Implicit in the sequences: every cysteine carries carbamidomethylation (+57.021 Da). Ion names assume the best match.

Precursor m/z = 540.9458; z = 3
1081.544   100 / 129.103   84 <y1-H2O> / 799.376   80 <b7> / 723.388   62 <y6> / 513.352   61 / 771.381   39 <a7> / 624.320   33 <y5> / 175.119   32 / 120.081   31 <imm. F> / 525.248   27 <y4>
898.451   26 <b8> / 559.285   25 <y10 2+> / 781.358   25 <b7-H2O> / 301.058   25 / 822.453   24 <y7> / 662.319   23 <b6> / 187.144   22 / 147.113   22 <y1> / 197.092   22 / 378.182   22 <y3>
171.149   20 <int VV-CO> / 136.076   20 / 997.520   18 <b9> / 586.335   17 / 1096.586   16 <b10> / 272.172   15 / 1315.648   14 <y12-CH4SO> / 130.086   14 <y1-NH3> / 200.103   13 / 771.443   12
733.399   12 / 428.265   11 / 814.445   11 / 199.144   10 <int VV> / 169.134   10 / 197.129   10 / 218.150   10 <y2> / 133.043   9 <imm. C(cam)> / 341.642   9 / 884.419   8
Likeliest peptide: KIM(ox)DASHVVVFCAK 0.60 or KM(ox)LDASHVVVFCAK 0.40

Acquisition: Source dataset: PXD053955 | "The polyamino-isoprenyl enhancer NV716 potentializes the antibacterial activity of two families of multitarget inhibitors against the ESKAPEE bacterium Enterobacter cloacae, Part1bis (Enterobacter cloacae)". Sample organism: Enterobacter cloacae. The sample: strain: ATCC 23355; material: cell lysate; extract: streptavidin enrichment of click-labelled proteins. Proteolysis: trypsin. MS instrument: Q Exactive Plus. Where isotope peaks gave a fragment's charge, it was converted to its singly charged m/z.